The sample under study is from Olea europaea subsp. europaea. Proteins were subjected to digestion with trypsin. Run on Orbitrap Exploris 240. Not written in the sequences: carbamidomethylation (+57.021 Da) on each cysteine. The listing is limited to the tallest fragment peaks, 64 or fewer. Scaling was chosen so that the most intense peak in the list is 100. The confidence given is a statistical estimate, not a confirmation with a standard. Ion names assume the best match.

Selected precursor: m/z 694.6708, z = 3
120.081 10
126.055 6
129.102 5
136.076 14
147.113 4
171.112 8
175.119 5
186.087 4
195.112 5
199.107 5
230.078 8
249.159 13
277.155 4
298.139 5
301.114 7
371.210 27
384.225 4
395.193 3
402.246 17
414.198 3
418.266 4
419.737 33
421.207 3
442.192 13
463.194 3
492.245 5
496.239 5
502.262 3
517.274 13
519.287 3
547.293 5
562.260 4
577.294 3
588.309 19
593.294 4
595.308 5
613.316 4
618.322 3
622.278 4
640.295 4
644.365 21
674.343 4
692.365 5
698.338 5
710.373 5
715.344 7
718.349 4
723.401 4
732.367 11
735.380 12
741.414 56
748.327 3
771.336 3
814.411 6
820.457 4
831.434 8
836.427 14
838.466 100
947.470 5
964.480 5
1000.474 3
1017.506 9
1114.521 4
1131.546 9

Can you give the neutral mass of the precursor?
It is 2080.991 Da, since (m/z − 1.00728) × 3 gives that value.

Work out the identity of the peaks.
175.119  y1
402.246  y3
517.274  y4
588.309  y5
735.380  y6
836.427  y7
964.480  y8
277.155  b2
718.349  b6
947.470  y8-NH3
1017.506  y9-H2O
249.159  a2
301.114  internal AN[+0.9840]N
414.198  internal AN[+0.9840]NL
442.192  internal PTQD
640.295  internal PTQDPT
120.081  imm F
136.076  imm Y

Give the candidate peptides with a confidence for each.
1) LYPTQDPTMAQTFAN[+0.9840]NLR, confident

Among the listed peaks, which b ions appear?
b2 and b6.